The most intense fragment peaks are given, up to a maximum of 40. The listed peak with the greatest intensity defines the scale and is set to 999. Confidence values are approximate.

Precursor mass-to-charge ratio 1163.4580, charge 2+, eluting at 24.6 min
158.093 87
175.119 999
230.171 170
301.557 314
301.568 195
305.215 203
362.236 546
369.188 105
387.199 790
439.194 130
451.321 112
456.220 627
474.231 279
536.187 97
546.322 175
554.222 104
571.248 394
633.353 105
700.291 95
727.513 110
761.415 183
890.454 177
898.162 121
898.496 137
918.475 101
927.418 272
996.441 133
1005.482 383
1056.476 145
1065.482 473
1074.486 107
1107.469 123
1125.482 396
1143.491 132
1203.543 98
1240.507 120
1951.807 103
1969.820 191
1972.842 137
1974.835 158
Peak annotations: y1 +R (175.119), y3 +PD (387.199), b1 +[TMTpro]-G (362.236), b3 +PS (546.322), b4 +S (633.353), b5 +Q (761.415), b6 +E (890.454), b7 +D (1005.482), y1-NH3 (158.093), y3-H2O (369.188), y4-H3PO4 (456.220), y4-H2O (536.187), y5-H3PO4 (571.248), y6-H3PO4 (700.291), y9-H3PO4 (927.418), b9-H3PO4 (1203.543), tag ion (305.215)
Assignment: [TMTpro]-GPSSQEDES[Phospho]GGLEDS[Phospho]PDR
Confidence: 99%
PTMs: a TMTpro tag on the N-terminus, phosphorylation on S9 and phosphorylation on S15; Elemental formula: C80[13C]7H139N23[15N]2O45P2; Calculated monoisotopic mass: 2324.9008 Da; Bond coverage: 8 of 17; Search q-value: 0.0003; From protein: Band 4.1-like protein 1 (Epb41l1, Q9Z2H5); Protein positions: 663-680; Taxon: Mus musculus; Order not fixed by the main ion series: P2-S3, E8-S15, P16-D17

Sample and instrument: Species: Mus musculus. Sample details: material: brain. The digesting enzyme was trypsin. The peptide ions were fragmented by HCD; the mass spectrometer was Q Exactive HF.